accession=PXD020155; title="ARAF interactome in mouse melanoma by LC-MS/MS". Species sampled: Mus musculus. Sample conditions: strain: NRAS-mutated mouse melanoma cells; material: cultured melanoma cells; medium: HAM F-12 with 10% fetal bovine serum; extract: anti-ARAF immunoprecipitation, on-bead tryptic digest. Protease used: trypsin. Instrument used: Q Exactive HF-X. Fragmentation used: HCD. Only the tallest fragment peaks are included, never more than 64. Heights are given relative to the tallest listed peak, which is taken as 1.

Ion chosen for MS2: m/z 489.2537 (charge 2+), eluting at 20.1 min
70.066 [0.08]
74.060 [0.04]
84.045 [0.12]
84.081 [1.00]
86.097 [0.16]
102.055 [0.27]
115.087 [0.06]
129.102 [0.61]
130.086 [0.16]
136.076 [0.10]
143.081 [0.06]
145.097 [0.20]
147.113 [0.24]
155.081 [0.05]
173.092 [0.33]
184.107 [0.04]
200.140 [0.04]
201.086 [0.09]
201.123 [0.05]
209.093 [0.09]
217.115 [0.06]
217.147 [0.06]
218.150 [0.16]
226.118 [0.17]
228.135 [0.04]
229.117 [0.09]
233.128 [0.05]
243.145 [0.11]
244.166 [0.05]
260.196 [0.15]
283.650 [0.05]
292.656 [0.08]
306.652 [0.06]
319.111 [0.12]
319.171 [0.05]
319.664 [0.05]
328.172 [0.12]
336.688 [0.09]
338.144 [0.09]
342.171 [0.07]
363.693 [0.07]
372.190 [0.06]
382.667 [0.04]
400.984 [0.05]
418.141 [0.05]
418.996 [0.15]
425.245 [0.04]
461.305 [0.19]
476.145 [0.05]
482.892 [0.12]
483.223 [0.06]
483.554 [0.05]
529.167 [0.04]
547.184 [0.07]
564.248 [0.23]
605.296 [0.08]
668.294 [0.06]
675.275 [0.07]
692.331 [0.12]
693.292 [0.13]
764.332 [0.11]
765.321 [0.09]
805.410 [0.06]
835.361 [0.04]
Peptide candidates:
* TALSSQAGSR, probability 0.90
Mods: none; Chemical formula: C38H68N14O16; Calculated monoisotopic mass: 976.4938 Da; Precursor mass error: -0.9 ppm; Explained intensity: 16%; Cleavages seen: 4 of 9; Protein match: Neuron navigator 1 (Nav1, A0A589P973); Position in protein: 110-119; Taxon: Mus musculus
Peak labels: 319.171 (y3); 605.296 (y6); 692.331 (y7); 805.410 (y8); 173.092 (b2); 155.081 (b2-H2O); 74.060 (a1); 145.097 (a2); 84.045 (immonium Q-NH3); 86.097 (immonium L/I)